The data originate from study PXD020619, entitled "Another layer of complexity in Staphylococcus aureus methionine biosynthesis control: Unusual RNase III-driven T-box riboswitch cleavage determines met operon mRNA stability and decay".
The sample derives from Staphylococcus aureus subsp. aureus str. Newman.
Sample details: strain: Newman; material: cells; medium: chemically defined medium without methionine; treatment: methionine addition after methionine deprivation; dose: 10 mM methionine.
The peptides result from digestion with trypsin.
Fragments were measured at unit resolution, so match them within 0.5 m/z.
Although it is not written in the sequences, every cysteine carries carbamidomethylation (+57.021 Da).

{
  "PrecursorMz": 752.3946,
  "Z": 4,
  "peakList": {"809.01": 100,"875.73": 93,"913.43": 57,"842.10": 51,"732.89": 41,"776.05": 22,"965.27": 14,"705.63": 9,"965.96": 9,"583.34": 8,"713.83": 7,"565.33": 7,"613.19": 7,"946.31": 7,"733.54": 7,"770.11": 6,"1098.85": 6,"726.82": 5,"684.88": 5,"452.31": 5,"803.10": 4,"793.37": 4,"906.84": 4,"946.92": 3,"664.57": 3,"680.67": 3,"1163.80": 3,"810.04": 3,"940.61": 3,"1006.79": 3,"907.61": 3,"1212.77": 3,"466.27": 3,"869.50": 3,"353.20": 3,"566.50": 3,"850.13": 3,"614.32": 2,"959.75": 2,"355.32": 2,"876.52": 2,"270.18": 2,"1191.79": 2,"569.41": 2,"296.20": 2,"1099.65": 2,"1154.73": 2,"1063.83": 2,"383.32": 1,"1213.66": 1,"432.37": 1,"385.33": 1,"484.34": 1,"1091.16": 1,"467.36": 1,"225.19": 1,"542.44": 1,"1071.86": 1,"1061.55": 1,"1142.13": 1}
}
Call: IGVLTVVEGSTDEEAARDVAMHIAAINPK
Reliability: 99%
Formula: C129H216N36O44S
Theoretical neutral mass: 3005.5492 Da
Error: +0.0 ppm
Bond coverage: 8 of 28
Taxon: Staphylococcus aureus
Precursor neutral mass: 3005.549 Da
Order taken from the database: G2-V3, G9-I23, A24-K29
Peaks accounted for: {"613.19": "y6", "1098.85": "y21^2", "732.89": "y21^3", "776.05": "y22^3", "1212.77": "y23^2", "809.01": "y23^3", "842.10": "y24^3", "875.73": "y25^3", "965.27": "y28^3", "270.18": "b3", "583.34": "b6", "466.27": "b5-H2O", "565.33": "b6-H2O", "566.50": "b6-H2O isotope", "614.32": "y6 isotope"}